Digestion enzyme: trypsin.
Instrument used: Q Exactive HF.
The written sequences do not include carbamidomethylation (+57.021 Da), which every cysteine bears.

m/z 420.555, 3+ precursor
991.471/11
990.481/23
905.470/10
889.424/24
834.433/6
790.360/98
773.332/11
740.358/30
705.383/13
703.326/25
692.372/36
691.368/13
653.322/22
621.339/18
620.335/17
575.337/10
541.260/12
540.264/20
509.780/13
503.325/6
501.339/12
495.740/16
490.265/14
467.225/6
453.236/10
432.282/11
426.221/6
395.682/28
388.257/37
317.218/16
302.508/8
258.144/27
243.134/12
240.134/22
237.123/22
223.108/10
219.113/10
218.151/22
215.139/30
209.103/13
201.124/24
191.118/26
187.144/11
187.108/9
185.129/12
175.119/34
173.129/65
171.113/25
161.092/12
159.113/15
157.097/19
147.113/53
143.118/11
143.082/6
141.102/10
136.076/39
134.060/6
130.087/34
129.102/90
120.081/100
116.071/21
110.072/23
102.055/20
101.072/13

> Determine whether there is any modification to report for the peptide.
No, nothing to report.

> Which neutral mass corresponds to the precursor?
1258.643 Da = 3 × (m/z − 1.00728).

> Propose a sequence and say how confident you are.
IGVTVSYNNHR (prob. 0.99)

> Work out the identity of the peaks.
y1 175.119
y3 426.221
y4 540.264
y5 703.326
y6 790.360
y6(2+) 395.682
y7 889.424
y8 990.481
y8(2+) 495.740
b2 171.113
b8 834.433
y6-NH3 773.332
a2 143.118
internal GVT-H2O 240.134
internal GVT 258.144
imm(H) 110.072
imm(Y) 136.076